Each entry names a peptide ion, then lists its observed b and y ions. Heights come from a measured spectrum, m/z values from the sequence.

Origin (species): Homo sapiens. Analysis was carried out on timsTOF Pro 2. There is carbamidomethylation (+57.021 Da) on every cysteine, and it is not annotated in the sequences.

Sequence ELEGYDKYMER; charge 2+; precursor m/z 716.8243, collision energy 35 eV
[243.134] 1000 = b2
[372.177] 252 = b3
[429.198] 406 = b4
[435.202] 406 = y3
[598.265] 487 = y4
[707.288] 351 = b6
[726.360] 694 = y5
[841.387] 432 = y6
[1004.451] 504 = y7
[1061.472] 261 = y8
[1190.515] 469 = y9

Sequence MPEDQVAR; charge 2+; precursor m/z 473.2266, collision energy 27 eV
[229.101] 191 = b2
[246.156] 293 = y2
[345.224] 188 = y3
[358.143] 225 = b3
[473.170] 382 = b4
[473.283] 232 = y4
[588.310] 874 = y5
[700.297] 136 = b6
[717.353] 590 = y6
[771.334] 174 = b7
[814.405] 1000 = y7

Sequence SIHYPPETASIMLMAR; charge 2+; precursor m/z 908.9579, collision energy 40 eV
[246.156] 529 = y2
[338.182] 958 = b3
[501.246] 1000 = b4
[621.321] 207 = y5
[821.437] 405 = y7
[824.394] 446 = b7
[892.474] 207 = y8
[1219.617] 83 = y11
[1316.670] 628 = y12
[1479.733] 215 = y13

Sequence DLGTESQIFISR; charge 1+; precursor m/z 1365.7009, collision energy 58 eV
[522.303] 743 = y4
[844.405] 500 = b8
[850.478] 567 = y7
[991.473] 351 = b9
[1137.590] 514 = y10
[1250.674] 1000 = y11

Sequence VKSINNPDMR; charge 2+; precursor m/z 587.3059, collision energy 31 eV
[228.171] 578 = b2
[306.159] 569 = y2
[315.203] 349 = b3
[518.239] 532 = y4
[542.330] 110 = b5
[632.282] 707 = y5
[746.325] 486 = y6
[859.409] 459 = y7
[868.452] 211 = b8
[946.441] 1000 = y8

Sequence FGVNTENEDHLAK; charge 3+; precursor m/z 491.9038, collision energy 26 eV
[304.166] 563 = b3
[331.234] 234 = y3
[413.706] 503 = y7++
[418.208] 353 = b4
[468.293] 491 = y4
[478.228] 515 = y8++
[519.256] 437 = b5
[528.751] 539 = y9++
[572.239] 228 = b10++
[583.320] 299 = y5
[585.773] 1000 = y10++
[635.307] 754 = y11++
[648.299] 222 = b6
[663.818] 934 = y12++
[664.299] 270 = b12++
[712.362] 778 = y6
[762.342] 204 = b7
[826.405] 659 = y7
[955.448] 413 = y8
[1006.411] 341 = b9
[1056.496] 210 = y9
[1170.539] 60 = y10

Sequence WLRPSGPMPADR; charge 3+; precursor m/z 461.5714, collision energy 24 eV
[229.622] 141 = y4++
[300.171] 183 = b2
[343.668] 155 = y6++
[361.183] 282 = y3
[397.719] 139 = b7++
[456.272] 103 = b3
[458.236] 1000 = y4
[463.239] 280 = b8++
[464.221] 213 = y9++
[511.766] 149 = b9++
[542.272] 320 = y10++
[589.276] 245 = y5
[598.814] 596 = y11++
[640.357] 187 = b5
[686.329] 264 = y6
[697.378] 626 = b6
[743.350] 20 = y7
[794.431] 40 = b7
[830.383] 50 = y8
[925.471] 163 = b8
[927.435] 42 = y9
[1022.524] 119 = b9

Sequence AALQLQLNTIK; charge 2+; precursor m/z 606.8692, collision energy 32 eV
[256.166] 289 = b3
[361.245] 417 = y3
[384.224] 541 = b4
[475.287] 948 = y4
[497.308] 366 = b5
[588.372] 825 = y5
[625.367] 289 = b6
[716.430] 887 = y6
[738.451] 217 = b7
[829.514] 1000 = y7
[852.494] 124 = b8
[953.541] 438 = b9
[957.573] 799 = y8
[1070.657] 206 = y9
[1141.694] 211 = y10

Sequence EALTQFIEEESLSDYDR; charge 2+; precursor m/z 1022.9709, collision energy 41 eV
[314.171] 564 = b3
[415.219] 436 = b4
[453.209] 795 = y3
[543.277] 513 = b5
[568.236] 808 = y4
[655.268] 628 = y5
[690.346] 654 = b6
[768.352] 603 = y6
[803.430] 1000 = b7
[855.384] 846 = y7
[984.427] 308 = y8
[1061.515] 128 = b9
[1113.469] 385 = y9
[1242.512] 718 = y10
[1355.596] 321 = y11
[1502.665] 718 = y12

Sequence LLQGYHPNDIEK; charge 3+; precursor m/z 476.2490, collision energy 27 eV
[227.175] 172 = b2
[276.155] 166 = y2
[358.185] 234 = y6++
[389.239] 441 = y3
[504.266] 834 = y4
[508.246] 545 = y8++
[536.757] 400 = y9++
[600.786] 614 = y10++
[618.309] 435 = y5
[657.328] 1000 = y11++
[712.378] 359 = b6
[715.362] 448 = y6
[852.421] 145 = y7
[1072.506] 83 = y9
[1200.564] 193 = y10

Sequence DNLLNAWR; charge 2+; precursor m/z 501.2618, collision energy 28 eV
[230.077] 293 = b2
[343.161] 137 = b3
[361.198] 90 = y2
[432.235] 73 = y3
[456.245] 69 = b4
[546.278] 678 = y4
[570.288] 90 = b5
[641.325] 130 = b6
[659.362] 1000 = y5
[772.446] 253 = y6
[886.489] 38 = y7